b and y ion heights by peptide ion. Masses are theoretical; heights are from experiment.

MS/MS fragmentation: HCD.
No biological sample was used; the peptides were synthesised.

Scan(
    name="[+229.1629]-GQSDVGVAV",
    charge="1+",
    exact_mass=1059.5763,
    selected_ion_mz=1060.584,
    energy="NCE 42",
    mz_array=[287.192, 415.250, 502.282, 617.309, 716.378, 773.399, 872.468],
    intensity_array=[2300, 1700, 1000, 10000, 1100, 2000, 200],
    ann=["b1", "b2", "b3", "b4", "b5", "b6", "b7"]
)

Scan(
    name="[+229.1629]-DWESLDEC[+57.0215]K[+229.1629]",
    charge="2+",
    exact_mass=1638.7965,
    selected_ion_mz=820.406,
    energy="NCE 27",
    mz_array=[345.197, 376.276, 531.276, 536.306, 660.319, 665.349, 747.351, 780.376, 860.435, 893.460, 975.462, 980.492, 1104.505, 1109.535, 1264.535, 1295.614],
    intensity_array=[9600, 3201, 2400, 4299, 6099, 10000, 2500, 3101, 1899, 1500, 7598, 4199, 1899, 1300, 500, 2200],
    ann=["b1", "y1", "b2", "y2", "b3", "y3", "b4", "y4", "b5", "y5", "b6", "y6", "b7", "y7", "b8", "y8"]
)

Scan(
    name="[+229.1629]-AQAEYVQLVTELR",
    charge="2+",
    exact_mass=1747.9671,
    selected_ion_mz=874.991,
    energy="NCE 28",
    mz_array=[175.119, 288.203, 301.207, 417.246, 429.266, 500.303, 518.293, 617.362, 629.346, 724.891, 730.446, 792.409, 858.504, 891.477, 957.573, 1019.536, 1120.636, 1132.620, 1231.688, 1249.679, 1320.716, 1332.736, 1448.774, 1461.779, 1574.863],
    intensity_array=[5098, 10000, 6602, 600, 5000, 2600, 1801, 1100, 4500, 200, 1000, 2800, 1801, 3201, 1400, 2100, 1700, 1400, 1700, 1200, 1400, 400, 1300, 800, 300],
    ann=["y1", "y2", "b1", "y3", "b2", "b3", "y4", "y5", "b4", "y12^2", "y6", "b5", "y7", "b6", "y8", "b7", "y9", "b8", "b9", "y10", "y11", "b10", "y12", "b11", "b12"]
)